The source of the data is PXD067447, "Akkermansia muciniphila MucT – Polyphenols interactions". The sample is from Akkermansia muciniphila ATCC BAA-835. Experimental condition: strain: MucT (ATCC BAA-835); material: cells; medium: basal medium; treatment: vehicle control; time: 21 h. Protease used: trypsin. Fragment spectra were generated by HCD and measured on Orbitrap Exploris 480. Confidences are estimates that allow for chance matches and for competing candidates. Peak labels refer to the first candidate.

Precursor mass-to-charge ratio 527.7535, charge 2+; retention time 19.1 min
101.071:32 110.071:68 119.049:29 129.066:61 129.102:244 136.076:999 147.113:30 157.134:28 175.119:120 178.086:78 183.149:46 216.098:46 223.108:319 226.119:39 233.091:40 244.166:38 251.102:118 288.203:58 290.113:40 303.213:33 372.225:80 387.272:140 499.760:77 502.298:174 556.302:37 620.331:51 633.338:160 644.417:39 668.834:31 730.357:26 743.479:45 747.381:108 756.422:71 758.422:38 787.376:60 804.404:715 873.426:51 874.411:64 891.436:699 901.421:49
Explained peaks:
m/z 175.119: y1
m/z 288.203: y2
m/z 387.272: y3
m/z 502.298: y4
m/z 633.338: y5
m/z 747.381: y6
m/z 804.404: y7
m/z 891.436: y8
m/z 251.102: b2
m/z 730.357: y6-NH3
m/z 787.376: y7-NH3
m/z 873.426: y8-H2O
m/z 874.411: y8-NH3
m/z 233.091: b2-H2O
m/z 290.113: b3-H2O
m/z 223.108: a2
m/z 136.076: imm(Y)
Hits:
1) YSGNMDVIR: 0.99
Error: +1.1 ppm
Explained intensity: 75%
Cleavages seen: 8 of 8
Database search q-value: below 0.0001
Organism: Akkermansia muciniphila
Precursor neutral mass: 1053.492 Da